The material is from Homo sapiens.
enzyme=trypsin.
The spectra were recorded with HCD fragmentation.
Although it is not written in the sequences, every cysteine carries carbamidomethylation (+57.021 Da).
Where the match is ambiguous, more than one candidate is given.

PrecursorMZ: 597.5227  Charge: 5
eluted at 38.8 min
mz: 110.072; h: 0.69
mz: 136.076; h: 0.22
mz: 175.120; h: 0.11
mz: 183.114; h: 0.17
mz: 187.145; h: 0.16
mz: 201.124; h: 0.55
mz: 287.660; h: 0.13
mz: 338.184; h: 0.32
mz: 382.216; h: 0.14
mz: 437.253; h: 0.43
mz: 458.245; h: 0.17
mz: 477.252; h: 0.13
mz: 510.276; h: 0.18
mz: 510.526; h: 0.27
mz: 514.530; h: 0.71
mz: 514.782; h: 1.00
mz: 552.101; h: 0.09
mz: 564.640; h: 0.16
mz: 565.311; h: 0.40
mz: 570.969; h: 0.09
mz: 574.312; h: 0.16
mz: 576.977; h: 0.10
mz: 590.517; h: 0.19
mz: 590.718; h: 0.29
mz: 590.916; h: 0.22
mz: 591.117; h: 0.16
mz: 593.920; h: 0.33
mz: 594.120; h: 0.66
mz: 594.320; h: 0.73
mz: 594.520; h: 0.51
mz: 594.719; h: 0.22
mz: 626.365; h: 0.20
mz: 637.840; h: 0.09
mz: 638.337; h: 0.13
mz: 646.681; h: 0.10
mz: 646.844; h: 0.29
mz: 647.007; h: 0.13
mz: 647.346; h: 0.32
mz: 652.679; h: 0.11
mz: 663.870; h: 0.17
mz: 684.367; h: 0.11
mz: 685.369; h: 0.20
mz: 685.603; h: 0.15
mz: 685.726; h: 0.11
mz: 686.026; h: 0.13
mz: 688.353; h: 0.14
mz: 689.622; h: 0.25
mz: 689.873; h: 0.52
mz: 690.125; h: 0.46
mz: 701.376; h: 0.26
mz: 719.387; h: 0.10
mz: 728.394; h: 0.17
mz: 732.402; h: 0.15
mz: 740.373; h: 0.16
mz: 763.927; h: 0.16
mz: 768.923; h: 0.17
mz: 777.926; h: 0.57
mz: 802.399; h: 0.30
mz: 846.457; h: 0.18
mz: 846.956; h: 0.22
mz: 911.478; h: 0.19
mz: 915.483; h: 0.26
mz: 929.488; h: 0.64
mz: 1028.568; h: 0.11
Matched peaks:
- 175.120: y1
- 338.184: y2
- 437.253: y3
- 574.312: y4
- 287.660: y4²⁺
- 688.353: y5
- 802.399: y6
- 915.483: y7
- 458.245: y7²⁺
- 1028.568: y8
- 565.311: y9²⁺
- 646.844: y10²⁺
- 477.252: y11³⁺
- 510.276: y12³⁺
- 929.488: b8
- 728.394: b13²⁺
- 777.926: b14²⁺
- 846.457: b15²⁺
- 564.640: b15³⁺
- 652.679: b17³⁺
- 637.840: y10-H2O²⁺
- 638.337: y10-NH3²⁺
- 911.478: b8-H2O
- 719.387: b13-H2O²⁺
- 768.923: b14-H2O²⁺
- 201.124: a2
- 593.920: p-H2O⁵⁺
- 594.120: p-NH3⁵⁺
- 701.376: internal PKRFGD
- 110.072: H immonium
- 136.076: Y immonium
- 594.320: p-NH3⁵⁺+i
- 594.520: p-NH3⁵⁺+2i
- 594.719: p-NH3⁵⁺+3i
- 647.346: y10²⁺+i
- 846.956: b15²⁺+i
Top hit: EVPKRFGDERGAIVHYTILNNHVYR - 99%
Calculated monoisotopic mass: 2982.5577 Da | Explained intensity: 61% | Backbone bonds with an ion: 13 of 24 | Precursor neutral mass: 2982.577 Da | Order taken from the database: E1-D8, E9-I13